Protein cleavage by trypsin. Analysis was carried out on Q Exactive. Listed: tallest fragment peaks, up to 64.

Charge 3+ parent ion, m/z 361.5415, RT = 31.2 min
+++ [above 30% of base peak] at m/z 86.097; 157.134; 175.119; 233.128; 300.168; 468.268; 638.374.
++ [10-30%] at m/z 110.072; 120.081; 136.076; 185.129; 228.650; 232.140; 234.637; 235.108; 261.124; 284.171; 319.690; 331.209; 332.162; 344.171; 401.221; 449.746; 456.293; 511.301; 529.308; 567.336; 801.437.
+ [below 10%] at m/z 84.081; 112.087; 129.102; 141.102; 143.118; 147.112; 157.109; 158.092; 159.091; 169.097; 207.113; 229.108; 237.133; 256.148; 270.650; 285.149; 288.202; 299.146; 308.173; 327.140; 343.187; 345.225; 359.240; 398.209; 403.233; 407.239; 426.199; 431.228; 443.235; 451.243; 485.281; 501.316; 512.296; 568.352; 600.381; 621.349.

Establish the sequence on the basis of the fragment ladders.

The uncharged mass of the precursor at m/z 361.5415 (3+) is 1081.603 Da.

y ions in order from the C-terminus, measured from water plus a proton (19.018):
y1 175.119: +156.101 = R
y2 232.140: +57.021 = G
y3 331.209: +99.069 = V
y4 468.268: +137.059 = H
y5 567.336: +99.068 = V
y6 638.374: +71.038 = A
y7 801.437: +163.063 = Y
Intact peptide (MH+) less the final y ion: 281.17 = a gap of unknown composition

Result: [281.17]YAVHVGR, incomplete where a mass is shown.

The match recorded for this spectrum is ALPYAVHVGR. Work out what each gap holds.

281.17 = ALP (calculated 281.174)
The whole peptide comes to 1081.603 Da, against 1081.603 measured.

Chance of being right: 0.99
Ion assignments:
86.097 L/I immonium
110.072 H immonium
112.087 R-NH3 immonium
136.076 Y immonium
157.109 y1-H2O
157.134 a2
158.092 y1-NH3
175.119 y1
185.129 b2
207.113 internal YA-CO
232.140 y2
233.128 internal PY-CO
234.637 y4 2+
235.108 internal YA
237.133 internal VH
261.124 internal PY
284.171 y5 2+
300.168 y8 3+
308.173 internal AVH
319.690 y6 2+
331.209 y3
332.162 internal PYA
401.221 y7 2+
407.239 internal AVHV
431.228 internal PYAV
449.746 y8 2+
451.243 y4-NH3
468.268 y4
567.336 y5
621.349 y6-NH3
638.374 y6
801.437 y7